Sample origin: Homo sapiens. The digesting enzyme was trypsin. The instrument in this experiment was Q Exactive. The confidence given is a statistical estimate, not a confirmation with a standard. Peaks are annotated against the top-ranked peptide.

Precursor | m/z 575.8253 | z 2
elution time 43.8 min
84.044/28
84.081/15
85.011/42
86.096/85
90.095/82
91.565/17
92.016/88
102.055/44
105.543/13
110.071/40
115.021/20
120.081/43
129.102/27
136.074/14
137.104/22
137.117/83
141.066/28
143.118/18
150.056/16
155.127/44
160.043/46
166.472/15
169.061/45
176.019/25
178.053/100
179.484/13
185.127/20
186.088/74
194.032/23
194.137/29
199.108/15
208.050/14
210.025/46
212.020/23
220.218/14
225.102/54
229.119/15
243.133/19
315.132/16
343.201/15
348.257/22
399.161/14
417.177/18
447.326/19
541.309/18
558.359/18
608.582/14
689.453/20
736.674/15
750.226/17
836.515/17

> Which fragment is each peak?
155.127 y1+ +K[+8.0142] | 348.257 y3+ +GK[+8.0142] | 447.326 y4+ +V | 689.453 y6+ +LE | 836.515 y7+ +F | 186.088 b2+ +AN | 315.132 b3+ +E | 137.117 y1-H2O+ | 558.359 y5-H2O+ | 169.061 b2-NH3+ | 84.044 immonium E-H2O | 86.096 immonium L/I | 102.055 immonium E | 120.081 immonium F

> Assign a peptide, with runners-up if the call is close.
ANEFLEVGK[+8.0142]K[+8.0142]
How sure: very strong, 99%
Competing matches: none close

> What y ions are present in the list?
y1, y3, y4, y6 and y7.

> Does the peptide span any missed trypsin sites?
The peptide contains none.

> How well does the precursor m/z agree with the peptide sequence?
Theoretical m/z 575.8255; mass error -0.4 ppm.

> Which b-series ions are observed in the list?
b2 and b3.